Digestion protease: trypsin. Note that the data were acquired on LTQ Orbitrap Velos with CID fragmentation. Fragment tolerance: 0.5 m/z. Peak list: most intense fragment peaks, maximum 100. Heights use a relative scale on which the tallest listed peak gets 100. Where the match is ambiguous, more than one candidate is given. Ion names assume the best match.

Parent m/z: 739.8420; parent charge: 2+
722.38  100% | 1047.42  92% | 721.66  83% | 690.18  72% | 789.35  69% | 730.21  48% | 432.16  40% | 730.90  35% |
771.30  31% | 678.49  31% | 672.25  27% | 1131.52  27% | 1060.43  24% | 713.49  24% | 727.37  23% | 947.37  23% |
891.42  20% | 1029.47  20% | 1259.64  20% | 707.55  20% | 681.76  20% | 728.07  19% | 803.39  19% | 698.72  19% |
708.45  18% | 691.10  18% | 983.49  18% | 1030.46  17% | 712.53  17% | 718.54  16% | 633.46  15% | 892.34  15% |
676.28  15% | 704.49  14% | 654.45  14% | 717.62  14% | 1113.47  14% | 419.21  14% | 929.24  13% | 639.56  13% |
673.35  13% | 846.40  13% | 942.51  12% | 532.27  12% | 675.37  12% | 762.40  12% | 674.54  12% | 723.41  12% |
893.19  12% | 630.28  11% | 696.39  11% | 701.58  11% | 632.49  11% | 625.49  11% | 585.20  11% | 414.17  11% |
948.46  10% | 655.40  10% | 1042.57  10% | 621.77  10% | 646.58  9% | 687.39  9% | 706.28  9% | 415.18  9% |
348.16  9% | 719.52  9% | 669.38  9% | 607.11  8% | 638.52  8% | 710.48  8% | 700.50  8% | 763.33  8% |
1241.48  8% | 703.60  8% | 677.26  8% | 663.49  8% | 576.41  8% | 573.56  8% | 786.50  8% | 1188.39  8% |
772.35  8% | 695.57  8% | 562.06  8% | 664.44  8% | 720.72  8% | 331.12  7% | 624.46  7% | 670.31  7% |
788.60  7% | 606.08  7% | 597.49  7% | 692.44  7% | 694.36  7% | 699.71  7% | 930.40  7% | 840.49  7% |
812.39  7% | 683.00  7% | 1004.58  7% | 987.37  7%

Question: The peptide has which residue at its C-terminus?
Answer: Serine (S)

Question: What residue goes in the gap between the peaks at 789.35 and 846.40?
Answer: Delta = 57.05; match: glycine (G) (residue mass 57.02).

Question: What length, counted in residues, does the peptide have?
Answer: 15 residues in total.

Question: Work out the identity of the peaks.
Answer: 348.16 [y(4)], 414.17 [b(4)-H2O], 419.21 [y(5)], 432.16 [b(4)], 532.27 [y(6)], 672.25 [y(8)-H2O], 673.35 [y(8)-H2O M+1], 676.28 [b(6)], 677.26 [b(6) M+1], 690.18 [y(8)], 691.10 [y(8) M+1], 730.90 [precursor-H2O 2+], 771.30 [b(7)-H2O], 789.35 [b(7)], 803.39 [y(9)], 846.40 [b(8)], 947.37 [b(9)], 948.46 [b(9) M+1], 1029.47 [y(11)-H2O], 1047.42 [y(11)], 1060.43 [b(10)], 1113.47 [b(11)-H2O], 1131.52 [b(11)], 1259.64 [b(13)]

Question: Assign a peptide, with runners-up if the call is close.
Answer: {"TNDTPM(+15.99)IGTLAGANS": "98%"}

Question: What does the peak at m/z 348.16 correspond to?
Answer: m/z 348.16 is labelled y(4), which refers to the last 4 residues (GANS), charge 1+.